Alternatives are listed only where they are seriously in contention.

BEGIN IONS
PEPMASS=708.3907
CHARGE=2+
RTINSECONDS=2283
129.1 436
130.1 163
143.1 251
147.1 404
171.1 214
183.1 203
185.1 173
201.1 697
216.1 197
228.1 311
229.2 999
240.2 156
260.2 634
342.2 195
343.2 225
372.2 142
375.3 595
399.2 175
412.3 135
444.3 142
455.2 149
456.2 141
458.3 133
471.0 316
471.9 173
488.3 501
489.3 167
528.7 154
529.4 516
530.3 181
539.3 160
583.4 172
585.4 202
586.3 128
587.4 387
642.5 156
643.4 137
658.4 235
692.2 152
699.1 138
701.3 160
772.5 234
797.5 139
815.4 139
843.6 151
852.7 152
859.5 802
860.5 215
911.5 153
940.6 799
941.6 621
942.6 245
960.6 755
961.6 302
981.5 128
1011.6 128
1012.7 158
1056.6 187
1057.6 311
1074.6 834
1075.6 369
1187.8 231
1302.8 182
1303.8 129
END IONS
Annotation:
147.1  y1+
260.2  y2+
375.3  y3+
488.3  y4+
587.4  y5+
658.4  y6+
772.5  y7+
859.5  y8+
960.6  y9+
1074.6  y10+
1187.8  y11+
1302.8  y12+
229.2  b2+
342.2  b3+
129.1  y1-H2O+
1056.6  y10-H2O+
1057.6  y10-NH3+
539.3  b5-H2O+
911.5  b9-NH3+
201.1  a2+
489.3  y4+ 13C
860.5  y8+ 13C
961.6  y9+ 13C
1075.6  y10+ 13C
1303.8  y12+ 13C
Match: IDINTSNAVIDIK
P(correct): 99%
Elemental formula: C61H106N16O22 | Mass error: +0.1 ppm | Share of listed intensity explained: 55% | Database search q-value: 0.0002 | Protein: Uncharacterized protein (Ccel_0254, B8I561) | Species: Ruminiclostridium cellulolyticum | Precursor neutral mass: 1414.767 Da | Order taken from the database: none

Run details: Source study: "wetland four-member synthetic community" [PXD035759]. Recorded for this sample: organism: Ruminiclostridium cellulolyticum + Desulfovibrio vulgaris + Methanospirillum hungatei + Methanosaeta concilii; strain: H10 + Hildenborough + JF-1 + GP6; material: cells (quad-culture cell pellet); medium: modified VM medium with 10 g/L cellulose. Enzyme used for proteolysis: trypsin. Fragmentation by HCD; spectra measured on LTQ Orbitrap Elite. Expect fragment mass errors of up to 0.5 m/z.